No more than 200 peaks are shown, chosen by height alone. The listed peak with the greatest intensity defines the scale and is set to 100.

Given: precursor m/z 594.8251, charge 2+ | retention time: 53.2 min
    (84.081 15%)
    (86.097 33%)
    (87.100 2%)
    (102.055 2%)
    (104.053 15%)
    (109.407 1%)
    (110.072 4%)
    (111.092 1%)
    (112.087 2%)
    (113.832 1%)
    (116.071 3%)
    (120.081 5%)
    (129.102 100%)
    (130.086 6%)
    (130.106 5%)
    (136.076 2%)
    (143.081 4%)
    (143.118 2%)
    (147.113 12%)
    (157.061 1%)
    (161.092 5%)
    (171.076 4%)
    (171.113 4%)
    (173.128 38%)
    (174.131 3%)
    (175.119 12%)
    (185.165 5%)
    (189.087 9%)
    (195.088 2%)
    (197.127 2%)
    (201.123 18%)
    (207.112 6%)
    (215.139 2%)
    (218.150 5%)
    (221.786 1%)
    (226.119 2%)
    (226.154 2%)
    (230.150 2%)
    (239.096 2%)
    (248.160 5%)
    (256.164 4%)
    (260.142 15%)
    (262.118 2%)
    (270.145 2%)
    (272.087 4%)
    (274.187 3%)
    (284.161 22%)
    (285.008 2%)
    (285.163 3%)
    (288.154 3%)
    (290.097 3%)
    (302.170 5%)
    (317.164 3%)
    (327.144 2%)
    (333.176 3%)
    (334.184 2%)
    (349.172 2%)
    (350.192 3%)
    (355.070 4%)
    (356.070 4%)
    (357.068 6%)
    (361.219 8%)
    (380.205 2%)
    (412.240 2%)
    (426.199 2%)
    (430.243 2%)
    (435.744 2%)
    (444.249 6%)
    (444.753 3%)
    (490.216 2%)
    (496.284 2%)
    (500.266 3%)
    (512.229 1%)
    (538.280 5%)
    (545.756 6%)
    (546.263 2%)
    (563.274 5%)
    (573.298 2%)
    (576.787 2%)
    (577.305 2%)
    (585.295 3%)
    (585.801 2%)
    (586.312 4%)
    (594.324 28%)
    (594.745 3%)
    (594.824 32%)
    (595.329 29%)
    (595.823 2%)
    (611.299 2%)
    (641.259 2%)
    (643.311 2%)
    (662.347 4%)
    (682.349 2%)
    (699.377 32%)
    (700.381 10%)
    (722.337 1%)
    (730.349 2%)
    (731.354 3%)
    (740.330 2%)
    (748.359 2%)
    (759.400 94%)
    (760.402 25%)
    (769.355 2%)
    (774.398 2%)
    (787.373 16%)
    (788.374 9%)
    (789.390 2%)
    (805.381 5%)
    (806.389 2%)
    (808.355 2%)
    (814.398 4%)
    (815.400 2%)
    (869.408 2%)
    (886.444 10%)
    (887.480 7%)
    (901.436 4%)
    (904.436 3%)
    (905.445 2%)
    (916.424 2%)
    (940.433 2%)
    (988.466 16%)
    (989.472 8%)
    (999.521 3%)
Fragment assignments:
175.119,y1+ +R
361.219,y3+ +VS
563.274,y5+ +SD
662.347,y6+ +V
759.400,y7+ +P
380.205,y7++
887.480,y8+ +K
444.249,y8++
538.280,y10++ +GM
171.113,b2+ +LG
430.243,b4+ +MK
435.744,y8-NH3++
412.240,b4-H2O+
143.118,a2+
586.312,p-NH3++
594.824,p++
284.161,internal-PVS
317.164,internal-GMK
84.081,K-NH3 immonium
86.097,L/I immonium
104.053,M immonium
112.087,R-NH3 immonium
87.100,L/I immonium M+1
285.163,internal-PVS M+1
444.753,y8++ M+1
595.329,p++ M+1
760.402,y7+ M+1
Sequence: LGMKPVSDVSR
How sure: 0.99
Mods: none
Calculated monoisotopic mass: 1187.6332 Da
Cleavages seen: 8 of 10

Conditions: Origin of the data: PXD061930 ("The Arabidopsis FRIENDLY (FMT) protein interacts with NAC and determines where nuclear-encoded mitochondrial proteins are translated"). The sample material stems from Arabidopsis thaliana. Experimental condition: material: seedlings; time: 8 days growth, 6 h biotin labelling; medium: liquid medium; extract: streptavidin-purified biotinylated proteins, on-bead trypsin digest. The digest was prepared with trypsin. These spectra were measured on Q Exactive Plus.